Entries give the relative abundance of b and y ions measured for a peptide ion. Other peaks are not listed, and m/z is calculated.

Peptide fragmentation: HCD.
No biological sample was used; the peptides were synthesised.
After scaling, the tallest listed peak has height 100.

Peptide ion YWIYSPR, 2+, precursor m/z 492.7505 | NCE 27
MZ=272.172|INT=5 (y2)
MZ=350.150|INT=41 (b2)
MZ=359.204|INT=7 (y3)
MZ=411.219|INT=2 (y6(2+))
MZ=463.234|INT=3 (b3)
MZ=522.267|INT=47 (y4)
MZ=635.351|INT=100 (y5)
MZ=821.430|INT=11 (y6)

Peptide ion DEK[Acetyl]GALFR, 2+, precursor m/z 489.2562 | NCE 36
MZ=175.119|INT=17 (y1)
MZ=245.077|INT=6 (b2)
MZ=322.187|INT=11 (y2)
MZ=367.221|INT=6 (y6(2+))
MZ=415.182|INT=7 (b3)
MZ=435.271|INT=12 (y3)
MZ=506.309|INT=14 (y4)
MZ=563.330|INT=100 (y5)
MZ=733.436|INT=32 (y6)

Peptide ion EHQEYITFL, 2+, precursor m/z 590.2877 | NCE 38
MZ=132.102|INT=43 (y1)
MZ=262.609|INT=2 (b4(2+))
MZ=267.109|INT=80 (b2)
MZ=279.170|INT=72 (y2)
MZ=395.167|INT=86 (b3)
MZ=451.206|INT=2 (b7(2+))
MZ=524.210|INT=100 (b4)
MZ=687.273|INT=89 (b5)
MZ=800.357|INT=22 (b6)
MZ=901.405|INT=4 (b7)

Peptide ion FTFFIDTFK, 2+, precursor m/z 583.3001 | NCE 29
MZ=147.113|INT=3 (y1)
MZ=249.123|INT=33 (b2)
MZ=294.181|INT=6 (y2)
MZ=395.229|INT=12 (y3)
MZ=396.192|INT=3 (b3)
MZ=510.256|INT=15 (y4)
MZ=623.340|INT=32 (y5)
MZ=770.408|INT=59 (y6)
MZ=917.477|INT=100 (y7)
MZ=1018.524|INT=29 (y8)

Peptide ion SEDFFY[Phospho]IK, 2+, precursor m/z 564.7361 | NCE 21
MZ=147.113|INT=3 (y1)
MZ=217.082|INT=67 (b2)
MZ=260.197|INT=5 (y2)
MZ=332.109|INT=33 (b3)
MZ=456.699|INT=4 (y6(2+))
MZ=479.177|INT=11 (b4)
MZ=503.227|INT=18 (y3)
MZ=521.220|INT=4 (y7(2+))
MZ=626.246|INT=5 (b5)
MZ=650.295|INT=37 (y4)
MZ=797.363|INT=31 (y5)
MZ=869.275|INT=3 (b6)
MZ=912.390|INT=100 (y6)
MZ=982.359|INT=2 (b7)

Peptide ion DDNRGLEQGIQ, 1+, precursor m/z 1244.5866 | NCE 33
MZ=147.076|INT=4 (y1)
MZ=317.182|INT=1 (y3)
MZ=445.241|INT=5 (y4)
MZ=501.205|INT=13 (b4)
MZ=558.227|INT=2 (b5)
MZ=574.283|INT=2 (y5)
MZ=671.311|INT=3 (b6)
MZ=800.353|INT=19 (b7)
MZ=900.490|INT=3 (y8)
MZ=928.412|INT=3 (b8)
MZ=985.433|INT=4 (b9)
MZ=1014.533|INT=100 (y9)
MZ=1098.517|INT=9 (b10)
MZ=1129.560|INT=24 (y10)

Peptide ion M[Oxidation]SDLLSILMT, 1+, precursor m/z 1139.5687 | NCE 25
MZ=235.075|INT=8 (b2)
MZ=251.106|INT=3 (y2)
MZ=350.102|INT=34 (b3)
MZ=364.190|INT=3 (y3)
MZ=463.186|INT=87 (b4)
MZ=564.306|INT=5 (y5)
MZ=576.270|INT=100 (b5)
MZ=663.302|INT=69 (b6)
MZ=677.390|INT=5 (y6)
MZ=776.386|INT=82 (b7)
MZ=889.470|INT=93 (b8)
MZ=992.533|INT=7 (y9)
MZ=1020.510|INT=38 (b9)

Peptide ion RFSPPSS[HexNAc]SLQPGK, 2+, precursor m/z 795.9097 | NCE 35
MZ=147.113|INT=12 (y1)
MZ=204.134|INT=20 (y2)
MZ=301.187|INT=100 (y3)
MZ=304.177|INT=1 (b2)
MZ=336.677|INT=1 (b6(2+))
MZ=391.209|INT=7 (b3)
MZ=429.246|INT=2 (y4)
MZ=672.346|INT=3 (b6)
MZ=1162.574|INT=2 (b9)
MZ=1290.632|INT=12 (b10)

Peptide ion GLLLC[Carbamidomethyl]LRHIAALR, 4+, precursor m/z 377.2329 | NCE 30
MZ=171.113|INT=9 (b2)
MZ=175.119|INT=14 (y1)
MZ=288.203|INT=1 (y2)
MZ=359.240|INT=8 (y3)
MZ=370.550|INT=1 (y9(3+))
MZ=383.230|INT=5 (b10(3+))
MZ=408.245|INT=10 (y10(3+))
MZ=418.764|INT=4 (y7(2+))
MZ=430.277|INT=25 (y4)
MZ=445.940|INT=4 (y11(3+))
MZ=475.306|INT=15 (y8(2+))
MZ=555.322|INT=100 (y9(2+))
MZ=611.864|INT=54 (y10(2+))
MZ=680.420|INT=6 (y6)